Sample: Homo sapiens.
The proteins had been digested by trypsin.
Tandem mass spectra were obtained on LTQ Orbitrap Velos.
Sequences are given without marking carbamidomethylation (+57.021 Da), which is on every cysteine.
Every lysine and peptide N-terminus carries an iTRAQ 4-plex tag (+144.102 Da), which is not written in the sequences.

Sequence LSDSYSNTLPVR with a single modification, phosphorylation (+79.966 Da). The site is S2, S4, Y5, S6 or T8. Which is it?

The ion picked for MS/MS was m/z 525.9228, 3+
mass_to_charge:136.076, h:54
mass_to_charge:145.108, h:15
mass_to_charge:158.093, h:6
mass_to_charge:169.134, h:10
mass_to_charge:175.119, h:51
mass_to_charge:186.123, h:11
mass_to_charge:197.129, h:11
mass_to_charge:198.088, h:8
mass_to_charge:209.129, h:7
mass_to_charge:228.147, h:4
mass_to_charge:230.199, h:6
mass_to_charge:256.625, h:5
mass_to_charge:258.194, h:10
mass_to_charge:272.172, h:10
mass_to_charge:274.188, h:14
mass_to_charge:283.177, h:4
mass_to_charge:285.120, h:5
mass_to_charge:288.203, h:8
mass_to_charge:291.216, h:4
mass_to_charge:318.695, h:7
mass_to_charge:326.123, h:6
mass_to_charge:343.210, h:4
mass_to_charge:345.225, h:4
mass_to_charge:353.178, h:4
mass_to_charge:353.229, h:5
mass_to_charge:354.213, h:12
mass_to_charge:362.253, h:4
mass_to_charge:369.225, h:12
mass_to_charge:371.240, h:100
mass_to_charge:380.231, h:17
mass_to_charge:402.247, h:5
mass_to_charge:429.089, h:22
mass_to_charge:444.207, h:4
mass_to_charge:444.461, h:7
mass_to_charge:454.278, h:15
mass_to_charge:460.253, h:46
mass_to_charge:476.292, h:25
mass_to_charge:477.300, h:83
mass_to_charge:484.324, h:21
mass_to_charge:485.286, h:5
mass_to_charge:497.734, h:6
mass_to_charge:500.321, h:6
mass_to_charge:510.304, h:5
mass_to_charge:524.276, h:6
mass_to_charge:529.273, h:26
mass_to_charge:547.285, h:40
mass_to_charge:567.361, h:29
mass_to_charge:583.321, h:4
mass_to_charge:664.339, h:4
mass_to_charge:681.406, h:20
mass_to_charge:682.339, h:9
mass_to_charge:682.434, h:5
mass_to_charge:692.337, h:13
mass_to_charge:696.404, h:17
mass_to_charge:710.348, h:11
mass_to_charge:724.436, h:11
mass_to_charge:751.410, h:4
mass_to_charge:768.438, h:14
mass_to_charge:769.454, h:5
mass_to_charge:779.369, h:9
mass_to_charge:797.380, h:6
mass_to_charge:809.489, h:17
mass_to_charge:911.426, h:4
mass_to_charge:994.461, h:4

The fragment evidence, b6+ at 797.380 and b7+ at 911.426, agrees with T8 but not with S6. For b5+ at 710.348, b6+ at 797.380 and b7+ at 911.426, T8 gives a match and placement on Y5 gives none. b4+ at 547.285, b5+ at 710.348 and b6+ at 797.380: consistent with T8, not with S4. Site: T8. Peptide: LSDSYSNT[+79.9663]LPVR.

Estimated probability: 0.99
Marked peaks:
136.076,imm(Y)
145.108,tag ion
158.093,y1-NH3+
169.134,int PV-CO
175.119,y1+
186.123,y3++
197.129,int PV
230.199,a1+
258.194,b1+
274.188,y2+
345.225,b2+
353.229,y3-H2O+
354.213,y3-NH3+
371.240,y3+
460.253,b3+
484.324,y4+
529.273,b4-H2O+
547.285,b4+
567.361,y5-H3PO4+
681.406,y6-H3PO4+
692.337,b5-H2O+
710.348,b5+
768.438,y7-H3PO4+
769.454,y7-H3PO4+ iso1
797.380,b6+
911.426,b7+
994.461,b8-H3PO4+